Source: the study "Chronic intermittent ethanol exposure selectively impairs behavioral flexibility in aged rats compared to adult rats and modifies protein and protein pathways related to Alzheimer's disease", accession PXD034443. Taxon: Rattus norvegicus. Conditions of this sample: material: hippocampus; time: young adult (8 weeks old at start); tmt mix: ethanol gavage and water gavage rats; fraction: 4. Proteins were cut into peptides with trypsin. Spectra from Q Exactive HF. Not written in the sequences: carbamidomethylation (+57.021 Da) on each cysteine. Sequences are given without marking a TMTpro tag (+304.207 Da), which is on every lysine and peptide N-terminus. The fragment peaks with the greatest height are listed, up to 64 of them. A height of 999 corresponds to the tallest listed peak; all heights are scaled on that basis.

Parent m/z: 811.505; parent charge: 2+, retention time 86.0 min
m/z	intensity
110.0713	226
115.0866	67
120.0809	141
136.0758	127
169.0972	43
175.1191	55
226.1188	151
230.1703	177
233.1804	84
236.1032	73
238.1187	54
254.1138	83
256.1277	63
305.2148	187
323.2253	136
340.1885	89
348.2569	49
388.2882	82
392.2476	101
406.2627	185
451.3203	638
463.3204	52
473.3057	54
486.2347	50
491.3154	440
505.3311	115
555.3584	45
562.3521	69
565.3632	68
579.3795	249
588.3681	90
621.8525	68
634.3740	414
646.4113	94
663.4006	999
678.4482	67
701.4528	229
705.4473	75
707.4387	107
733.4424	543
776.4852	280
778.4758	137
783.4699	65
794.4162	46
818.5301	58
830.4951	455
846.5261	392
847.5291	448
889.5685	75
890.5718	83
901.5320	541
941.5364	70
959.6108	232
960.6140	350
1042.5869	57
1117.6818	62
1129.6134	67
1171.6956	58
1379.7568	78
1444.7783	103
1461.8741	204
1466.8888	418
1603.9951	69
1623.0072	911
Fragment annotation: y(1) +K = 451.3203 | y(3) +PD = 663.4006 | y(4) +L = 776.4852 | y(5) +L = 889.5685 | y(7) +EV = 1117.6818 | b(1) +T = 406.2627 | b(2) +V = 505.3311 | b(3) +E = 634.3740 | b(4) +V = 733.4424 | b(5) +L = 846.5261 | b(6) +L = 959.6108 | b(8) +PD = 1171.6956 | a(4) = 705.4473 | a(5) = 818.5301 | cleaved tag = 305.2148 | y(5)+i = 890.5718
Proposed peptide: TVEVLLPDK, 99%
PTMs: only the fixed ones; Molecular formula: C62[13C]14H130N12[15N]4O21; Monoisotopic mass: 1620.9948 Da; Explained intensity: 37%; From protein: SEC14-like protein 2 (Sec14l2, Q99MS0); Peptide ends: one end was not made by the enzyme; Order not shown by the fragments: P7-D8